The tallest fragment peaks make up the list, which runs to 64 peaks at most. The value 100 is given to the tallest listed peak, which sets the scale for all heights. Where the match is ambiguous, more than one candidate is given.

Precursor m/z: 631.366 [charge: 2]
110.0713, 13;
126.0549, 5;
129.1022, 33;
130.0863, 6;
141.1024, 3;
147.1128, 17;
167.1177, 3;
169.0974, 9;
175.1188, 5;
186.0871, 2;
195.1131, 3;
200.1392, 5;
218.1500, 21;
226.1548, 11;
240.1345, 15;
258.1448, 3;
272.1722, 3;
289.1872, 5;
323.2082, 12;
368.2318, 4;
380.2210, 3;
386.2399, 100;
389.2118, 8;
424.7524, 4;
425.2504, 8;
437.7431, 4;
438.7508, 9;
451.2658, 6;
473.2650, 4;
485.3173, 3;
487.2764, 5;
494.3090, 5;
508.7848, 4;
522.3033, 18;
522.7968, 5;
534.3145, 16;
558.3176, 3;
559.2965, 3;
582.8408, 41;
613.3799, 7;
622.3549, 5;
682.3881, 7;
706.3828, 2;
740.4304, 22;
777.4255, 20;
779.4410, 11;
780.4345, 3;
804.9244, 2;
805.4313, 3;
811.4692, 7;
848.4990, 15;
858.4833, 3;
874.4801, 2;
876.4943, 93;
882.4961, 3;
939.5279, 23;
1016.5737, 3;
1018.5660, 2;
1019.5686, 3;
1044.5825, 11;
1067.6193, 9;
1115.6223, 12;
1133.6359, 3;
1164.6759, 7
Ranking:
#1 PPKGAAPSAVPAAK	firm, 99%
Molecular formula: C57H96N16O16
Calculated monoisotopic mass: 1260.7190 Da
Share of listed intensity explained: 84%
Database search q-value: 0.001
Source protein: Uncharacterized protein (Amuc_1656, B2UM31)
Organism: Akkermansia muciniphila
Cleavage: one end was not made by the enzyme
Residues whose order the peaks leave open: G4-A5, P7-S8
Peak assignments:
110.0713, 13 [none];
126.0549, 5 [none];
129.1022, 33 [y1-H2O];
130.0863, 6 [y1-NH3];
141.1024, 3 [int. AP-CO];
147.1128, 17 [y1];
167.1177, 3 [a2];
169.0974, 9 [int. AP];
175.1188, 5 [none];
186.0871, 2 [none];
195.1131, 3 [b2];
200.1392, 5 [y2-H2O];
218.1500, 21 [y2];
226.1548, 11 [int. PK];
240.1345, 15 [int. AAP];
258.1448, 3 [int. SAV];
272.1722, 3 [none];
289.1872, 5 [y3];
323.2082, 12 [b3];
368.2318, 4 [y4-H2O];
380.2210, 3 [none];
386.2399, 100 [y4];
389.2118, 8 [none];
424.7524, 4 [none];
425.2504, 8 [int. PKGAA];
437.7431, 4 [none];
438.7508, 9 [b10 2+];
451.2658, 6 [b5];
473.2650, 4 [none];
485.3173, 3 [none];
487.2764, 5 [b11 2+];
494.3090, 5 [a6];
508.7848, 4 [none];
522.3033, 18 [b6];
522.7968, 5 [b12 2+];
534.3145, 16 [y12 2+];
558.3176, 3 [b13 2+];
559.2965, 3 [none];
582.8408, 41 [y13 2+];
613.3799, 7 [none];
622.3549, 5 [none];
682.3881, 7 [none];
706.3828, 2 [b8];
740.4304, 22 [y8];
777.4255, 20 [b9];
779.4410, 11 [none];
780.4345, 3 [none];
804.9244, 2 [none];
805.4313, 3 [none];
811.4692, 7 [y9];
848.4990, 15 [a10];
858.4833, 3 [b10-H2O];
874.4801, 2 [none];
876.4943, 93 [b10];
882.4961, 3 [none];
939.5279, 23 [y11];
1016.5737, 3 [none];
1018.5660, 2 [none];
1019.5686, 3 [none];
1044.5825, 11 [b12];
1067.6193, 9 [y12];
1115.6223, 12 [b13];
1133.6359, 3 [none];
1164.6759, 7 [y13]

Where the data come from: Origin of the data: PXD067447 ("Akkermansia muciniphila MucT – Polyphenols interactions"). This sample is of Akkermansia muciniphila ATCC BAA-835 origin. Recorded for this sample: strain: MucT (ATCC BAA-835); material: cells; medium: basal medium; treatment: vehicle control; time: 12 h. Digest: trypsin. Measured on Orbitrap Exploris 480 (HCD).